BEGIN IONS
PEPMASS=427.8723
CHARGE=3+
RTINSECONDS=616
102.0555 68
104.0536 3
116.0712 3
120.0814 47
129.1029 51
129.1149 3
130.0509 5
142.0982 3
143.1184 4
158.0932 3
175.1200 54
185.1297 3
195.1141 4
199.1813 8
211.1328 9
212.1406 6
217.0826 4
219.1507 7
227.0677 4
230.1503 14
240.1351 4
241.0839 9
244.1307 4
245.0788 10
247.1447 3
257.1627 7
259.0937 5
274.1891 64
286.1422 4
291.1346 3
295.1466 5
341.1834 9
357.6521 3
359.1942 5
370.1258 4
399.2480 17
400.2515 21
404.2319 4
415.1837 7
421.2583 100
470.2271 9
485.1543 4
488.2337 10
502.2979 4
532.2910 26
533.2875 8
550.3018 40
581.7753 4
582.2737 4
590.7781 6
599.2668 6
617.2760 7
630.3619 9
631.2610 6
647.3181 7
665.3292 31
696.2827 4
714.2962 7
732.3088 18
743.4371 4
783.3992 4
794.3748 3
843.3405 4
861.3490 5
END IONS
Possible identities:
- TKEEEDEFVR (prob. 99%)
PTMs: none
Calculated monoisotopic mass: 1280.5885 Da
Mass error: +5.1 ppm
Organism: Acididesulfobacillus acetoxydans
Precursor neutral mass: 1280.595 Da
Explained peaks: 102.06 immonium E, 120.08 immonium F, 129.11 immonium R, 158.09 y1-NH3, 175.12 y1, 211.13 y3(2+), 212.14 b2-H2O, 217.08 internal ED-CO, 219.15 internal FV-CO, 227.07 internal ED-H2O, 230.15 b2, 241.08 internal EE-H2O, 245.08 internal ED, 247.14 internal FV, 257.16 y2-NH3, 259.09 internal EE, 274.19 y2, 341.18 b3-H2O, 357.65 b6-H2O(2+), 359.19 b3, 404.23 y3-NH3, 421.26 y3, 470.23 b4-H2O, 488.23 b4, 532.29 y4-H2O, 550.30 y4, 581.78 y9-H2O(2+), 582.27 y9-NH3(2+), 590.78 y9(2+), 599.27 b5-H2O, 617.28 b5, 647.32 y5-H2O, 665.33 y5, 714.30 b6-H2O, 732.31 b6, 794.37 y6, 843.34 b7-H2O, 861.35 b7

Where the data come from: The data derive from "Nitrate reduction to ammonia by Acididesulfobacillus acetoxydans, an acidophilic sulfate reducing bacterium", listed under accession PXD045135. Sampled organism(s): Acididesulfobacillus acetoxydans. Conditions of this sample: strain: DSM 29876; material: cells; medium: anoxic basal medium with glycerol and yeast extract; time: mid-exponential phase; treatment: nitrate as electron acceptor (20 mM nitrate). The peptides come from proteins digested with trypsin. MS2 spectra: HCD, acquired on Orbitrap Exploris 480.